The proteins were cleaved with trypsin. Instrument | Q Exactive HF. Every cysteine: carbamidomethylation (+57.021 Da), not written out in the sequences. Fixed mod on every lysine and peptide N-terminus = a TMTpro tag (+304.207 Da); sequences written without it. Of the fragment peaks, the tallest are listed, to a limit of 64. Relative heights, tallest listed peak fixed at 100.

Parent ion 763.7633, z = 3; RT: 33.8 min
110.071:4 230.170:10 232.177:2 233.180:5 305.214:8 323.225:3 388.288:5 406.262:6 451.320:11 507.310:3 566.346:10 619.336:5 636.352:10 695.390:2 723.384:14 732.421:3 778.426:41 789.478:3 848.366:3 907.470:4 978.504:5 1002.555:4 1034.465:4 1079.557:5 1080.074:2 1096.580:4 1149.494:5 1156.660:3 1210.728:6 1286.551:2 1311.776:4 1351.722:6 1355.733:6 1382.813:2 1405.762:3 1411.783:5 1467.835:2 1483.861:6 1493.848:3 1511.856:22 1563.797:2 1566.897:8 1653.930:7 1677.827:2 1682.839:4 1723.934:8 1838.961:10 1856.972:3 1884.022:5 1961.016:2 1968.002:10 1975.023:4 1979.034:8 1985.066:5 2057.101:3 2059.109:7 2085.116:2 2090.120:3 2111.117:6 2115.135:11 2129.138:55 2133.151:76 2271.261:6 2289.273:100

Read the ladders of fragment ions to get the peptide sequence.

Precursor m/z 763.7633 at 3+ works out to 2288.268 Da neutral mass.

Take water plus a proton (19.018) as the start and read the y series from the C-terminus:
y1 451.320: +432.302 = K(+304.21)
y2 566.346: +115.026 = D
y4 778.426: +212.080 = possibly D + P (order not shown)
y5 1210.728: +432.302 = K(+304.21)
y6 1311.776: +101.048 = T
y7 1382.813: +71.037 = A
y9 1566.897: +184.084 = possibly P + S (order not shown)
y10 1653.930: +87.033 = S
y12 1884.022: +230.092 = possibly E + T, or M + V (order not shown)
Last y ion to whole peptide (MH+): 405.25 = T with the terminal +304.21

From the N-terminus, the b series, with one proton (1.007) as its origin:
b1 406.262: +405.255 = T with the terminal +304.21
b2 507.310: +101.048 = T
b3 636.352: +129.042 = E
b4 723.384: +87.032 = S
b6 907.470: +184.086 = possibly P + S (order not shown)
b7 978.504: +71.034 = A
b8 1079.557: +101.053 = T
b9 1511.856: +432.299 = K(+304.21)
b11 1723.934: +212.078 = possibly D + P (order not shown)
b12 1838.961: +115.027 = D
What remains between the final b ion and the whole peptide (MH+, less water)? 432.30 = K(+304.21)

That gives TTES[184.086 Da]ATK[212.078 Da]DK; these steps do not settle the rest.

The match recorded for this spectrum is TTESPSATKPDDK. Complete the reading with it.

PS accounts for the 184.086 gap (calc. 184.085).
PD accounts for the 212.078 gap (calc. 212.080).
Calculated mass 2288.268 Da; observed 2288.268 Da.

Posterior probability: 0.99
Ion assignments:
mz,ion
305.214,intact tag
406.262,b1
451.320,y1
507.310,b2
566.346,y2
636.352,b3
695.390,a4
723.384,b4
778.426,y4
789.478,int(PSATK)
907.470,b6
978.504,b7
1079.557,b8
1210.728,y5
1311.776,y6
1382.813,y7
1483.861,a9
1493.848,b9-H2O
1511.856,b9
1566.897,y9
1653.930,y10
1723.934,b11
1838.961,b12
1884.022,y12
2289.273,precursor
Likely also present: NEAIQAAHDSVAQEGQCR, 3+, precursor 763.37. Ions: b3 619.336, b4 732.421, y7 848.366, b7 1002.555, y9 1034.465, y10 1149.494, y11 1286.551